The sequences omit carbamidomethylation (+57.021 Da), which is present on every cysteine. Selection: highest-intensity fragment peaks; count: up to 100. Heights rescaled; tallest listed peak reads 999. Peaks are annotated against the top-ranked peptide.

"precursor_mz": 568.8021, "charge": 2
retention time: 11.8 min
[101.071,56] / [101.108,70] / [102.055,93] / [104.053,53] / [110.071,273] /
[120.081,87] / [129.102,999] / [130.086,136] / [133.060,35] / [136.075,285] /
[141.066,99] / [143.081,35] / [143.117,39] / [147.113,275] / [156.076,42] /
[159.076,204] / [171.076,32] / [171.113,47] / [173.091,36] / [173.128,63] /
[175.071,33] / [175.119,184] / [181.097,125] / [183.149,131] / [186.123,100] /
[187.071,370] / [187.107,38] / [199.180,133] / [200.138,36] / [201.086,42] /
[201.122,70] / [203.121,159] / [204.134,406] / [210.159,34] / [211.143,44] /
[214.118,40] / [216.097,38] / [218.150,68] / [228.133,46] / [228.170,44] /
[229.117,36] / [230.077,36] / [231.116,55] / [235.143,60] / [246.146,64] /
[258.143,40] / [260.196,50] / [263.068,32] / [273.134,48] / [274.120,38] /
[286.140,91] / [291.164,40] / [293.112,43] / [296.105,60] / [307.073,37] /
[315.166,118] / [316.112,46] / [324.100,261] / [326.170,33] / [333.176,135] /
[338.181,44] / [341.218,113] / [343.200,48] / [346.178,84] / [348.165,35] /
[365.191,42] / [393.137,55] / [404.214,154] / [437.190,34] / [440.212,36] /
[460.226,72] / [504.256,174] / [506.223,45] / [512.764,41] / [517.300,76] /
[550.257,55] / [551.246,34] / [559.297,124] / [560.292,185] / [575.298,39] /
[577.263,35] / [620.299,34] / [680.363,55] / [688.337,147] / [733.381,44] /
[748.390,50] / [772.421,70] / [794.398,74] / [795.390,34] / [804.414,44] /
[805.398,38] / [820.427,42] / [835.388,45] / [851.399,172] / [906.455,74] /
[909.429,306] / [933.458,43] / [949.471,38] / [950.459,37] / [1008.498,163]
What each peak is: 147.11 y1+; 204.13 y2+; 333.18 y3+; 404.21 y4+; 517.30 y5+; 680.36 y6+; 794.40 y7+; 909.43 y8+; 1008.50 y9+; 228.17 b2+; 343.20 b3+; 620.30 b5+; 733.38 b6+; 804.41 b7+; 933.46 b8+; 129.10 y1-H2O+; 130.09 y1-NH3+; 186.12 y2-H2O+; 187.11 y2-NH3+; 315.17 y3-H2O+; 210.16 b2-H2O+; 211.14 b2-NH3+; 326.17 b3-NH3+; 440.21 b4-NH3+; 101.11 a1+; 560.29 p-NH3++; 393.14 DNY internal; 506.22 DNYL internal; 102.06 immonium E; 136.08 immonium Y
Proposed sequence: KVDNYLAEGK (prob. 0.99)
PTMs: none; Theoretical neutral mass: 1135.5873 Da; Mass error: +2.0 ppm; Explained intensity: 44%; Cleavages seen: 9 of 9; Order not fixed by the main ion series: none

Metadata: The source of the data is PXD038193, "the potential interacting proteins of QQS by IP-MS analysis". Sampled organism(s): Arabidopsis thaliana. Proteins were proteolysed with trypsin. MS2 spectra: HCD, acquired on LTQ.